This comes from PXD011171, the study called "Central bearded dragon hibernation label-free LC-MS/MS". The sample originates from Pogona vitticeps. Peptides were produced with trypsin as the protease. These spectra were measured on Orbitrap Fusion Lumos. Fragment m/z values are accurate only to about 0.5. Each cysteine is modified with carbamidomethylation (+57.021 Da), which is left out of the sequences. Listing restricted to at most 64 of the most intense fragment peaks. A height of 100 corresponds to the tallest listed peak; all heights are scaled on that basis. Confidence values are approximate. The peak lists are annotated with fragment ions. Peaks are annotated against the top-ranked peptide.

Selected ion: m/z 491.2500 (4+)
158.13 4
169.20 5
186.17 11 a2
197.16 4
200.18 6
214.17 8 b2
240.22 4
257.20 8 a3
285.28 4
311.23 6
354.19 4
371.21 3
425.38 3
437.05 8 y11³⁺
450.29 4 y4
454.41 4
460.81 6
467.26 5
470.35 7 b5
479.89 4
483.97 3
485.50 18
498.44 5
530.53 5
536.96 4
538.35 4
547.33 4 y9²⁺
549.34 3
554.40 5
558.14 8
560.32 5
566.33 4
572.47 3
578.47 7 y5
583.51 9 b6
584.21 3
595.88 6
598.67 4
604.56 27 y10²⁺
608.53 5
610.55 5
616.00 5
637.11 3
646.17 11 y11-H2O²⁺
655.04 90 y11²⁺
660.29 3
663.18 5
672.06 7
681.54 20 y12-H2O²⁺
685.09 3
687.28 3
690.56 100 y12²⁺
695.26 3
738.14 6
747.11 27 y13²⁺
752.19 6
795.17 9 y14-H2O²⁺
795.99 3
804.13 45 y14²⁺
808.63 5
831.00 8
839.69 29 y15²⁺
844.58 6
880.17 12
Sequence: VNAANIATNDERDKFAGR
Estimated probability: 99%
Modifications: none
Chemical formula: C81H132N28O29
Intensity explained: 65%
Bond coverage: 10 of 17
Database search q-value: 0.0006
Measured neutral mass: 1960.971 Da
Residues whose order the peaks leave open: V1-N2, D10-D13, F15-R18